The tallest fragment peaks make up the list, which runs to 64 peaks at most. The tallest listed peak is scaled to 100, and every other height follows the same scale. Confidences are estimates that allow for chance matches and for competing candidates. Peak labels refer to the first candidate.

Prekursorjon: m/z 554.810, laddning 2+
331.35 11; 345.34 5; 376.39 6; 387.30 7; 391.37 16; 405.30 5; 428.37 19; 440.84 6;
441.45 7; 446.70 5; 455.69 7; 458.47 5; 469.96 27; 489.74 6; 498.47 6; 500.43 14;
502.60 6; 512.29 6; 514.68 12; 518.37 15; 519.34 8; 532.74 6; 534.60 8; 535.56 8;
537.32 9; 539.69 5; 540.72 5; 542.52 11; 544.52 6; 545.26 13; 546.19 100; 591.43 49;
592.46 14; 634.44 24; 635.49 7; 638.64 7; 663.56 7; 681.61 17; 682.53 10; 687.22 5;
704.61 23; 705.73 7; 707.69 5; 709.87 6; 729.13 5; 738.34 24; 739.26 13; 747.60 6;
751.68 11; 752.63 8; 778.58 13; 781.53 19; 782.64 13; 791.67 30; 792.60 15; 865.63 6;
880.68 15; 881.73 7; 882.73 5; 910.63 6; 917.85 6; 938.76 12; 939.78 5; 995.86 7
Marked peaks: 331.35 y3 +SPK, 428.37 y4 +P, 591.43 y5 +Y, 704.61 y6 +I, 791.67 y7 +S, 938.76 y8 +F, 469.96 y8²⁺, 405.30 b4, 518.37 b5 +I, 681.61 b6 +Y, 778.58 b7 +P, 865.63 b8 +S, 500.43 b5-H2O, 663.56 b6-H2O, 546.19 precursor-H2O²⁺, 592.46 y5 M+1, 682.53 b6 M+1, 705.73 y6 M+1, 792.60 y7 M+1, 939.78 y8 M+1
Match: LGFSIYPSPK [90%]
Chemical formula: C54H81N11O14
Intensity explained: 51%
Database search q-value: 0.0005
Protein: Tubulin alpha chain (SELMODRAFT_150151, D8RUY0)
Residues: 173-182
Measured neutral mass: 1107.605 Da
Residues whose order the peaks leave open: L1-G2, P9-K10

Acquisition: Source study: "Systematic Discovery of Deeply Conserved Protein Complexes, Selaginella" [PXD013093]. Sample organism: Selaginella moellendorffii. Sample details: run type: fraction series; material: green tissue; extract: native protein extract, size exclusion chromatography; fraction: SEC fraction 04. For digestion, trypsin was used. The instrument in this experiment was Orbitrap Fusion Lumos. Fragment m/z values are accurate only to about 0.5.